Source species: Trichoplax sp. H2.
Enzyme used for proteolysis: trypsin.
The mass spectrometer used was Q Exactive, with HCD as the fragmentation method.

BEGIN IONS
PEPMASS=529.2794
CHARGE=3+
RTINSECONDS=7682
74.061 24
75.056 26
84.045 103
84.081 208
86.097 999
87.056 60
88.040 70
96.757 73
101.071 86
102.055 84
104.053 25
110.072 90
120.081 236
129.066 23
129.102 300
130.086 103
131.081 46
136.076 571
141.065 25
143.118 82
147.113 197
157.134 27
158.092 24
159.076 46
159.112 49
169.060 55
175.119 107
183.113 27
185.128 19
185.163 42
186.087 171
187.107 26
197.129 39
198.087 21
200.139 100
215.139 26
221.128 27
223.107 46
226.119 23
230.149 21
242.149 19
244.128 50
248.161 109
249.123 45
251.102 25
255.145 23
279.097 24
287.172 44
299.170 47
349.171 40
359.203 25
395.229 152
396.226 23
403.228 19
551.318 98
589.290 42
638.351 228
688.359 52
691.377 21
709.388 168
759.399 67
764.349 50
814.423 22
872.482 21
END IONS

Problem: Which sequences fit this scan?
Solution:
* ANKTEYGLASGVFTK	0.99

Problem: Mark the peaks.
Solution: y1 (147.113) | y1++ (74.061) | y2 (248.161) | y3 (395.229) | y5 (551.318) | y6 (638.351) | y7 (709.388) | b2 (186.087) | b7 (764.349) | y1-H2O (129.102) | y1-NH3 (130.086) | y2-H2O (230.149) | y7-H2O (691.377) | y8-NH3++ (403.228) | b2-NH3 (169.060) | a2 (158.092) | int(AS-CO) (131.081) | int(AS-H2O) (141.065) | int(LA-CO) (157.134) | int(AS) (159.076) | int(LA) (185.128) | int(FT-CO) (221.128) | int(SGV-H2O) (226.119) | int(GLA) (242.149) | int(SGV) (244.128) | int(FT) (249.123) | imm(E-H2O) (84.045) | imm(K-NH3) (84.081) | imm(L/I) (86.097) | imm(N) (87.056) | imm(E) (102.055) | imm(F) (120.081) | imm(Y) (136.076)

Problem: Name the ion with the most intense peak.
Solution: Peak at m/z 86.097, assigned imm(L/I): the immonium ion of leucine or isoleucine.

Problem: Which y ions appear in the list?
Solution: y1, y2, y3, y5, y6 and y7.

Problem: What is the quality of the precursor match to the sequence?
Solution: The theoretical m/z is 529.2789, which gives an error of +1.0 ppm.